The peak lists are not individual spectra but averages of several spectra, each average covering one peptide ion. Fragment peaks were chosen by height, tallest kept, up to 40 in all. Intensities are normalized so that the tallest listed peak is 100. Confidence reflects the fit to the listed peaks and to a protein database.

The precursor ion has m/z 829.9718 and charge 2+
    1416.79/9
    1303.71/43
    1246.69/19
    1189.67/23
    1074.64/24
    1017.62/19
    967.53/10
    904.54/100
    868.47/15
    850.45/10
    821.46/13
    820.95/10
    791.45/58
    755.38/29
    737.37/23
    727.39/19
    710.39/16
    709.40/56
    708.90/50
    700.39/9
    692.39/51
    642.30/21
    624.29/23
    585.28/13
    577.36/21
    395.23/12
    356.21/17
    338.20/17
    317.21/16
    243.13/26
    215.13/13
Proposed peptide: ELLGGN[+0.9840]GILVDFLVAK (almost certain, 99%)
Calculated mass: 1657.9291 Da | Residues the ladder does not order: E1-L2, F12-L13, V14-K16
Labelled peaks:
- 317.21: y3
- 577.36: y5
- 692.39: y6
- 791.45: y7
- 904.54: y8
- 1017.62: y9
- 1074.64: y10
- 1189.67: y11
- 1246.69: y12
- 1303.71: y13
- 1416.79: y14
- 708.90: y14++
- 243.13: b2
- 356.21: b3
- 585.28: b6
- 642.30: b7
- 755.38: b8
- 868.47: b9
- 967.53: b10
- 338.20: b3-H2O
- 395.23: b4-H2O
- 624.29: b7-H2O
- 737.37: b8-H2O
- 850.45: b9-H2O
- 215.13: a2
- 727.39: a8
- 820.95: parent-H2O++
- 709.40: y14++ M+1
- 821.46: parent-H2O++ M+1

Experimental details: The sample comes from Zea mays. Peptides were fragmented with CID.